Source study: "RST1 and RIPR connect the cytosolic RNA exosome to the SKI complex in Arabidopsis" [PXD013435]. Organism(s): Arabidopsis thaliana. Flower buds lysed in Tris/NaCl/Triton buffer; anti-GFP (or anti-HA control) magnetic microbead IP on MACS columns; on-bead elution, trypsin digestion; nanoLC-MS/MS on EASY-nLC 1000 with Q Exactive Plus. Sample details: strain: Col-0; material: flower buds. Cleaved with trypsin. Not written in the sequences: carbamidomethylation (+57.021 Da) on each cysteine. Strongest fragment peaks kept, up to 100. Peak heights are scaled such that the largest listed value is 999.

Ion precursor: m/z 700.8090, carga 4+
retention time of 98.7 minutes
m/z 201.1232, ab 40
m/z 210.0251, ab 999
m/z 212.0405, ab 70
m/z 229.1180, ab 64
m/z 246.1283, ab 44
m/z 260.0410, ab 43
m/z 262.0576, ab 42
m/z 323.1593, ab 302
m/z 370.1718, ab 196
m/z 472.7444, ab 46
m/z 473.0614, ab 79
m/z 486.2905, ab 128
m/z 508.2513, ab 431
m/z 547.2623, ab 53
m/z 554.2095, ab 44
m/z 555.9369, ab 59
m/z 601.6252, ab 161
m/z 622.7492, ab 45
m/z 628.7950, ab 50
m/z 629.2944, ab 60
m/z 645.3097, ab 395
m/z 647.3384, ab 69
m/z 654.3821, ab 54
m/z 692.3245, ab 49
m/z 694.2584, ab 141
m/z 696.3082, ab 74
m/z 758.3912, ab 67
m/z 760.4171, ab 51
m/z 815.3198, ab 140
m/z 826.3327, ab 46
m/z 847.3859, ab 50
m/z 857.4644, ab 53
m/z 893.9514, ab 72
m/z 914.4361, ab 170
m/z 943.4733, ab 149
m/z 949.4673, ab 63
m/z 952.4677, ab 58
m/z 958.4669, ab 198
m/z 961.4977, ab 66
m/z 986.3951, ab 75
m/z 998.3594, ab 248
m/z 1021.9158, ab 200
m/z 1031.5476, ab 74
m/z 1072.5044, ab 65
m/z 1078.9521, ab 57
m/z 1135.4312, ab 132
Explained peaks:
- 508.2513: y4
- 645.3097: y5
- 323.1593: y5(2+)
- 758.3912: y6
- 943.4733: y9
- 1072.5044: y10
- 555.9369: y15(3+)
- 601.6252: y16(3+)
- 998.3594: b8
- 1135.4312: b9
- 694.2584: b11(2+)
- 815.3198: b13(2+)
- 986.3951: b17(2+)
- 1021.9158: b18(2+)
- 696.3082: prec-H2O(4+)
- 201.1232: internal DI-CO
- 229.1180: internal DI
Possible identities:
- (ac)-MDDRHEGDHHDIEVEGGALHGFER: 0.90
PTMs: acetylation on the N-terminus | Molecular formula: C116H170N38O42S | Matched intensity: 48% | Bond coverage: 10 of 23 | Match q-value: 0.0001 | Neutral mass: 2799.207 Da | Residues the ladder does not order: M1-D8, H10-D11, I12-E13, G21-R24